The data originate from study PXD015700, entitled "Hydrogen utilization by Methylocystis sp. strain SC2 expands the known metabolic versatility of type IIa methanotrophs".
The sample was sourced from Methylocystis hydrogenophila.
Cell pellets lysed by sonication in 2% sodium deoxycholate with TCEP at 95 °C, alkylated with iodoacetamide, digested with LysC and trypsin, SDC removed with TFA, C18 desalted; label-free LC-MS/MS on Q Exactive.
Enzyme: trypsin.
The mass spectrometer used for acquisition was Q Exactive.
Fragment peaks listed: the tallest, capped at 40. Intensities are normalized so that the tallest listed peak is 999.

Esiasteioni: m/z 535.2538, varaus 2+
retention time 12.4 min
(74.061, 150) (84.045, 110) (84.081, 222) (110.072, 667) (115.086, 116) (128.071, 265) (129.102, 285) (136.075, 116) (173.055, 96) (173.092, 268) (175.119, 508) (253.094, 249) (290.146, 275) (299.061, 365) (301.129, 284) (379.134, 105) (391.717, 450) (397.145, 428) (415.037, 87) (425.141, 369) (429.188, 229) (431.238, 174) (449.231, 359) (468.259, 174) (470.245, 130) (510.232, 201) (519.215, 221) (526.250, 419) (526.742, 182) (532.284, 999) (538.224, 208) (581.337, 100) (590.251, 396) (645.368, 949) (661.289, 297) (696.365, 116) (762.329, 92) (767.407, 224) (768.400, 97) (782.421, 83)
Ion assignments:
m/z 74.061: imm T
m/z 110.072: imm H
m/z 173.055: b2
m/z 175.119: y1
m/z 253.094: int. DH
m/z 391.717: y7(2+)
m/z 397.145: a4
m/z 425.141: b4
m/z 431.238: y4
m/z 449.231: y8(2+)
m/z 510.232: a5
m/z 526.250: parent-H2O(2+)
m/z 526.742: parent-NH3(2+)
m/z 532.284: y5
m/z 538.224: b5
m/z 645.368: y6
m/z 782.421: y7
Call: GDDHLTNAAR - confident
Modified residues: none
Precursor error: -1.7 ppm
Explained intensity: 59%
Protein: Glutamate--tRNA ligase (gltX_2, A0A9W6GSP4)
Precursor neutral mass: 1068.493 Da
Stretches of unproven order: G1-D2, N7-A9